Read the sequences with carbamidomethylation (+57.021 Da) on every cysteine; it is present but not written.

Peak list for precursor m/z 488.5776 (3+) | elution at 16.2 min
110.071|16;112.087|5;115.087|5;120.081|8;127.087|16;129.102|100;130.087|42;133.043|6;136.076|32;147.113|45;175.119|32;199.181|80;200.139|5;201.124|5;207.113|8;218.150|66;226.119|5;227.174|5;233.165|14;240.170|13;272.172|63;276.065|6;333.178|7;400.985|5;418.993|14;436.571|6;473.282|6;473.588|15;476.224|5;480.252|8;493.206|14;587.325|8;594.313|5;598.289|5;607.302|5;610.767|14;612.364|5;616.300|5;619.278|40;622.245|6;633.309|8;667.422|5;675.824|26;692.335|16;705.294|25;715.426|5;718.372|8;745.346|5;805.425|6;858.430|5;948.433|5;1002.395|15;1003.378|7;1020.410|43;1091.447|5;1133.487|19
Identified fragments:
112.087 imm. R-NH3
129.102 y1-H2O
130.087 y1-NH3
133.043 imm. C(cam)
147.113 y1
199.181 a2
200.139 y2-H2O
201.124 y2-NH3
218.150 y2
227.174 b2
333.178 y3
493.206 y4
610.767 y10-NH3^2
619.278 y10^2
622.245 y5
675.824 y11^2
705.294 y6-H2O
Likeliest peptide: LIQRETTECDAK
Reliability: very high
PTMs: only the fixed ones
Molecular formula: C59H102N18O23S
Calculated monoisotopic mass: 1462.7086 Da
Mass error: +1.6 ppm
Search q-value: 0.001
Observed mass: 1462.711 Da
Order not fixed by the main ion series: Q3-T7

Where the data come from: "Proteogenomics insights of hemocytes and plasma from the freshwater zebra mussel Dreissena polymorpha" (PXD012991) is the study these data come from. Organism(s): Dreissena polymorpha. Enzyme used for proteolysis: trypsin. MS used: Q Exactive.